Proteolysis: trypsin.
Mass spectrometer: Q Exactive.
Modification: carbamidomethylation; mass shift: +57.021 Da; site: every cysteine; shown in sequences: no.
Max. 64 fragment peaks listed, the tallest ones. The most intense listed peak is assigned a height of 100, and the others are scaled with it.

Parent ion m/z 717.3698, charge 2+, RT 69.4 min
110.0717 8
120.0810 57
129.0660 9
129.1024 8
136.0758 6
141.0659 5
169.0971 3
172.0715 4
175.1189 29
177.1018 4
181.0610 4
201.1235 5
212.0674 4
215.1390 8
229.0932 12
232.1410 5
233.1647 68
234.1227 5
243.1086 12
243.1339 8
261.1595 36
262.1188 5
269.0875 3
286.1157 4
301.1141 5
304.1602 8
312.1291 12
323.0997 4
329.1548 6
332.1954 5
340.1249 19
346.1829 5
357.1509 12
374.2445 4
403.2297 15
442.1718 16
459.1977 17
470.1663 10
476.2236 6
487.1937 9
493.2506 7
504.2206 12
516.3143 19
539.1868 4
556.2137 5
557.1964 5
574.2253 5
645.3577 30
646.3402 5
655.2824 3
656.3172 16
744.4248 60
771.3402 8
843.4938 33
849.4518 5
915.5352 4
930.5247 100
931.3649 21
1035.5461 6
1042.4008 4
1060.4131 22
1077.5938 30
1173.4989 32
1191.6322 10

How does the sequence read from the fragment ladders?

The neutral mass is 1432.725 Da for the 2+ precursor at m/z 717.3698.

y series from the C-terminal end, starting value H2O + H+ (19.018):
y1 175.1189: +156.1011 = R
y2 304.1602: +129.0413 = E
y3 403.2297: +99.0695 = V
y4 516.3143: +113.0846 = L/I
y5 645.3577: +129.0434 = E
y6 744.4248: +99.0671 = V
y7 843.4938: +99.0690 = V
y8 930.5247: +87.0309 = S
y9 1077.5938: +147.0691 = F
y10 1191.6322: +114.0384 = N
Step from the last y ion to MH+: 242.10 = a gap that may be N + Q (this step gives no order)

Starting from a proton (1.007), the b series reads from the N-terminus:
b ion 129.0660: +128.0587 = a gap that may be Q, or A + G (this step gives no order)
b ion 243.1086: +114.0426 = N
b ion 357.1509: +114.0423 = N
b ion 504.2206: +147.0697 = F

Together the steps give {128.0587}NNFSVVELVER, with each open stretch written as its mass. Each L may be isoleucine.

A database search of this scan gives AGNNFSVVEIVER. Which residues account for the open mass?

128.0587 = AG (calculated 128.059)
Its calculated mass is 1432.731 Da, and the precursor gives 1432.725.

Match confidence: 99%
Fragment ions: 120.0810: imm. F; 129.0660: b(2); 172.0715: int(GN); 175.1189: y(1); 215.1390: int(EI-CO); 229.0932: int(NN); 234.1227: int(NF-CO); 243.1086: b(3); 243.1339: int(EI); 262.1188: int(NF); 286.1157: int(GNN); 304.1602: y(2); 329.1548: a(4); 340.1249: b(4)-NH3; 357.1509: b(4); 403.2297: y(3); 476.2236: a(5); 487.1937: b(5)-NH3; 504.2206: b(5); 516.3143: y(4); 574.2253: b(6)-NH3; 645.3577: y(5); 744.4248: y(6); 843.4938: y(7); 930.5247: y(8); 1077.5938: y(9); 1191.6322: y(10)